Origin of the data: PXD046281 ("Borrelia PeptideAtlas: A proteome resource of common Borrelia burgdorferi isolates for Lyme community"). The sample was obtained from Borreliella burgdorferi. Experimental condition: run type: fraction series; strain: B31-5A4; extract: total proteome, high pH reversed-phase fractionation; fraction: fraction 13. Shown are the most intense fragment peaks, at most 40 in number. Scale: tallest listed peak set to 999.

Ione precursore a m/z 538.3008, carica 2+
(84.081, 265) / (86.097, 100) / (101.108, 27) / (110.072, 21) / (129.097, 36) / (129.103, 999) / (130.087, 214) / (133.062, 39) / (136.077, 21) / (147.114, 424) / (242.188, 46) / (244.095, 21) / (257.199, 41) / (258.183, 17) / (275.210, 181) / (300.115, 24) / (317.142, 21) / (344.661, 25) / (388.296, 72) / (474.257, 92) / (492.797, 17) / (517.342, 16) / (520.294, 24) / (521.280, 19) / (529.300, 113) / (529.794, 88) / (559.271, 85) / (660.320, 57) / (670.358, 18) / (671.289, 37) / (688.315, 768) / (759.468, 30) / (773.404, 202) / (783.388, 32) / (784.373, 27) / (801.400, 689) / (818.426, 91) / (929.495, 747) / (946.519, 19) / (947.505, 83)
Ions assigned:
147.114 → y1 +K
275.210 → y2 +K
388.296 → y3 +I
517.342 → y4 +E
759.468 → y6 +LE
317.142 → b2 +C[Carbamidomethyl]R
559.271 → b4 +LE
688.315 → b5 +E
344.661 → b5²⁺
801.400 → b6 +I
929.495 → b7 +K
129.103 → y1-H2O
130.087 → y1-NH3
257.199 → y2-H2O
258.183 → y2-NH3
300.115 → b2-NH3
671.289 → b5-NH3
783.388 → b6-H2O
784.373 → b6-NH3
660.320 → a5
773.404 → a6
529.300 → precursor-H2O²⁺
529.794 → precursor-NH3²⁺
242.188 → internal-IK
84.081 → imm. K-NH3
86.097 → imm. L/I
101.108 → imm. K
Candidate sequences:
1) C[Carbamidomethyl]RLEEIKK	firm
Theoretical neutral mass: 1074.5856 Da
Bond coverage: 5 of 7
Residues the ladder does not order: C1-R2, L3-E4